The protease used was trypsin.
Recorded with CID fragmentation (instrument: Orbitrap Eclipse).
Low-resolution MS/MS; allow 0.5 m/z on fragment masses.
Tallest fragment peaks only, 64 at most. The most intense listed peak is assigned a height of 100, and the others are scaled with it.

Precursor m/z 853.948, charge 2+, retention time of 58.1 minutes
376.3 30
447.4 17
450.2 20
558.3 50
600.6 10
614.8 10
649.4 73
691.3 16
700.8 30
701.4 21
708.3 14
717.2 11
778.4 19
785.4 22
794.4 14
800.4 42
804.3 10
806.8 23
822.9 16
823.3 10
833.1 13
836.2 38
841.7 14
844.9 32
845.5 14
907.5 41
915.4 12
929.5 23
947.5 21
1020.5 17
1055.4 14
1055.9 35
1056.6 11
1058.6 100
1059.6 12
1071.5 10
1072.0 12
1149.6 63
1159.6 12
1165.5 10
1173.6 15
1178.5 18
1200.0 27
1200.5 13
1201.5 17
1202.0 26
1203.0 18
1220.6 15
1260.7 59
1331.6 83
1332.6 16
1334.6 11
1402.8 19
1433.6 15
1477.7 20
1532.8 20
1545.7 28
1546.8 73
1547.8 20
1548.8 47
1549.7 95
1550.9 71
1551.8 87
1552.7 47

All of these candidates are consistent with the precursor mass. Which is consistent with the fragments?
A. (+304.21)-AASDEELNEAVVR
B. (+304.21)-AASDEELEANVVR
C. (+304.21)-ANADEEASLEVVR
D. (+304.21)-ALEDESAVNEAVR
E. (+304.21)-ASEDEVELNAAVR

The peptide is (+304.21)-AASDEELEANVVR (B). How many b and y ions match? 15 for A, 18 for B, 5 for C, 6 for D and 6 for E.

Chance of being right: 99%
Annotated peaks: 376.3 [b1], 447.4 [b2], 558.3 [y5], 649.4 [b4], 778.4 [b5], 800.4 [y7], 844.9 [prec-H2O++], 907.5 [b6], 929.5 [y8], 1020.5 [b7], 1058.6 [y9], 1059.6 [y9 iso1], 1149.6 [b8], 1173.6 [y10], 1220.6 [b9], 1260.7 [y11], 1331.6 [y12], 1332.6 [y12 iso1], 1334.6 [b10], 1433.6 [b11], 1532.8 [b12]